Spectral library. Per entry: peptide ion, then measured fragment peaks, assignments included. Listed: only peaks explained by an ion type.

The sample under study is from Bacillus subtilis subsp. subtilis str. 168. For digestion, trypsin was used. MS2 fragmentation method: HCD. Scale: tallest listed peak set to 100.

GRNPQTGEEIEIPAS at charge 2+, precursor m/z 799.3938
102.055	9	imm(E)
159.075	8	y2-H2O
177.086	6	y2
256.128	14	y3-H2O
274.138	100	y3
316.113	2	int(GEE)
328.171	8	b3
387.222	6	y4
485.224	5	b9++
553.283	5	b5
597.274	2	b11-H2O++
606.282	2	b11++
606.785	3	b11++ 13C
654.327	6	b6
840.397	9	b8
969.432	26	b9
1054.525	3	a10
1082.523	9	b10
1183.562	18	a11
1211.558	93	b11
1296.649	35	a12
1324.642	40	b12
Confidence: 99%

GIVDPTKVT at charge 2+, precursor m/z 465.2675
102.054	6	y1-H2O
120.065	10	y1
143.117	100	a2
171.112	40	b2
185.091	3	int(DP-CO)
187.107	13	int(VD-CO)
199.106	11	int(PT)
201.122	4	y2-H2O
212.138	5	int(TK-H2O)
213.085	4	int(DP)
215.101	11	int(VD)
219.132	2	y2
228.170	3	int(KV)
230.148	13	int(TK)
270.180	3	b3
273.167	15	y5++
296.122	3	int(DPT-H2O)
309.190	5	int(PTK-H2O)
314.132	9	int(DPT)
327.201	31	int(PTK)
329.217	3	y3-H2O
347.227	13	y3
357.211	4	a4
385.208	3	b4
413.201	2	int(VDPT)
426.269	30	int(PTKV)
442.226	8	int(DPTK)
448.272	4	y4
527.317	4	y5-H2O
545.326	33	y5
660.355	6	y6
759.420	4	y7
Confidence: 99%

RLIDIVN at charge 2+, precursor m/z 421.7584
112.087	1	imm(R-NH3)
116.034	4	y1-NH3
133.060	44	y1
215.103	2	y2-NH3
232.129	3	y2
242.197	1	a2
253.165	2	b2-NH3
270.191	1	b2
355.280	2	a3
383.277	2	b3
481.275	7	b4-NH3
498.302	100	b4
583.390	3	a5
594.362	1	b5-NH3
611.386	42	b5
682.459	17	a6
710.454	12	b6
Confidence: 98%

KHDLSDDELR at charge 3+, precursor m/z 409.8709
102.055	50	imm(E)
110.071	83	imm(H)
112.087	19	imm(R-NH3)
158.092	18	y1-NH3
175.119	78	y1
249.135	24	b2-NH3
266.159	23	b2
271.175	16	y2-NH3
288.202	100	y2
363.175	18	b3-H2O
364.161	21	b3-NH3
381.186	41	b3
399.236	28	y3-H2O
417.245	74	y3
532.271	79	y4
647.299	55	y5
734.330	35	y6
Confidence: 99%

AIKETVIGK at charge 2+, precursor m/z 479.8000
101.107	4	imm(K)
102.055	8	imm(E)
129.102	100	y1-H2O
130.086	20	y1-NH3
147.112	19	y1
157.133	41	a2
185.128	4	b2
186.123	6	y2-H2O
187.107	1	y2-NH3
204.133	21	y2
312.154	5	int(ETV-H2O)
317.217	9	y3
330.166	4	int(ETV)
379.228	4	y7-NH3++
387.738	6	y7++
416.282	4	y4
442.267	2	b4
458.260	5	int(KETV)
517.334	7	y5
628.365	6	y6-H2O
642.382	2	b6
646.375	16	y6
756.455	2	y7-H2O
774.469	22	y7
Confidence: 99%

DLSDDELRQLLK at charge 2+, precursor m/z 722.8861
101.071	6	imm(Q)
102.055	13	imm(E)
129.102	63	y1-H2O
130.086	17	y1-NH3
147.112	30	y1
201.122	100	a2
215.138	13	int(EL-CO)
229.117	26	b2
242.185	5	y2-H2O
243.132	10	int(EL)
245.075	11	int(DE)
260.195	15	y2
316.150	5	b3
358.160	9	int(DEL)
507.796	8	y8++
608.824	8	y10++
657.439	7	y5
665.368	7	y11++
770.521	10	y6
899.565	10	y7
944.425	7	b8
1014.582	7	y8
1015.585	8	y8 13C
1072.483	14	b9
1129.615	15	y9
1157.572	10	a10
1185.569	19	b10
1198.627	5	y10-H2O
1216.648	30	y10
1298.651	12	b11
Confidence: 99%